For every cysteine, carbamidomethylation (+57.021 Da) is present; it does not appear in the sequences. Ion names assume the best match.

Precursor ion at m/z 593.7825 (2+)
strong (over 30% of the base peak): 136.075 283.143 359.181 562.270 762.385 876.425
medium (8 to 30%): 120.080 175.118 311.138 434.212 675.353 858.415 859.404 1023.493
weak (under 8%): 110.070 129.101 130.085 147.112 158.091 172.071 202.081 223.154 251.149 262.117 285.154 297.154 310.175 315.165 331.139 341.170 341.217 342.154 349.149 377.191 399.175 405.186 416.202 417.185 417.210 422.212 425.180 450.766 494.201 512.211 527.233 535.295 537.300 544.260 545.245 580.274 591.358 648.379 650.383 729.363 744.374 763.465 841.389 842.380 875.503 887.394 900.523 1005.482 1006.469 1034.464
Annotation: 876.425 (y7), 136.075 (imm. Y), 283.143 (a2), 359.181 (y2-H2O), 762.385 (y6), 562.270 (y4), 120.080 (imm. F), 859.404 (y7-NH3), 1023.493 (y8), 675.353 (y5), 434.212 (y3), 311.138 (b2), 858.415 (y7-H2O), 175.118 (y1), 545.245 (y4-NH3), 1006.469 (y8-NH3), 416.202 (y3-H2O), 262.117 (FN internal), 544.260 (y4-H2O), 494.201 (b4-H2O), 744.374 (y6-H2O), 202.081 (NS internal), 425.180 (b3), 331.139 (FNS-H2O internal), 315.165 (NSI internal), 512.211 (b4), 349.149 (FNS internal), 297.154 (NSI-H2O internal), 377.191 (y2), 1005.482 (y8-H2O), 158.091 (y1-NH3), 417.185 (y3-NH3)
Candidate peptides: {"YFNSIQGW[Oxidation]R": "90%"}
Mods: oxidation on W8; Elemental formula: C55H75N15O15; Monoisotopic mass: 1185.5567 Da; Explained intensity: 85%; Backbone bonds with an ion: 8 of 8; Species: Flavobacterium johnsoniae; Precursor neutral mass: 1185.550 Da

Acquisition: The sample was prepared from Flavobacterium johnsoniae UW101. Conditions of this sample: strain: UW101; material: soluble fraction; extract: SDS-PAGE gel bands, trypsin digest. Cleavage enzyme: trypsin. The mass spectrometer was Orbitrap Fusion Lumos.